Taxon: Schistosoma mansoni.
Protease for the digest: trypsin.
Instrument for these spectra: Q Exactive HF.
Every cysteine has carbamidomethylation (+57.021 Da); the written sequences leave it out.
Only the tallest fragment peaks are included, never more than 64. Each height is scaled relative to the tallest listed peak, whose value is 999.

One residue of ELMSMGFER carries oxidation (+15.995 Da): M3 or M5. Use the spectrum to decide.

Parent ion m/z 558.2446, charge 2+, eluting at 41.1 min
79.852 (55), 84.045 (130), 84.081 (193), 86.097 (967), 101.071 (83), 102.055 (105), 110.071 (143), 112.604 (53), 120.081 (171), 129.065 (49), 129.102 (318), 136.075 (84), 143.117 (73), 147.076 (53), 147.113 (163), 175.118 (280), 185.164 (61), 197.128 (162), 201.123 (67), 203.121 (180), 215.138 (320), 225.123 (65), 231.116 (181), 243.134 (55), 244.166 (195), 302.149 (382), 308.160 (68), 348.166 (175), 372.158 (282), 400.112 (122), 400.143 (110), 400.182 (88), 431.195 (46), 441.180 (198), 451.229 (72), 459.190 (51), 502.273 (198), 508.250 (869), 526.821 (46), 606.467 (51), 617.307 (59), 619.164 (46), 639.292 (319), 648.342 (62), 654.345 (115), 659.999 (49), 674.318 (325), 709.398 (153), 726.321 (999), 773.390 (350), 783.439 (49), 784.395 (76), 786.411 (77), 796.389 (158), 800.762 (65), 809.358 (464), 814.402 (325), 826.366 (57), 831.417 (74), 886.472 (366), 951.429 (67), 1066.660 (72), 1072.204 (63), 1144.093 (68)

Agreement with y5 at 639.292 and y6 at 726.321 is found for M3 but not for M5. The site is M3: ELM[+15.9949]SMGFER.

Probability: 99%
Ions assigned:
84.05 → immonium E-H2O
86.10 → immonium L/I
102.06 → a1
120.08 → immonium F
175.12 → y1
215.14 → a2
225.12 → b2-H2O
243.13 → b2
372.16 → b3-H2O
451.23 → y3
459.19 → b4-H2O
508.25 → y4
639.29 → y5
726.32 → y6
809.36 → y7-CH4SO
Probably co-isolated: MVLVGDVNNR/2 at m/z 558.79, with b2 231.12, y4 502.27, y6 674.32, y7 773.39, y8 886.47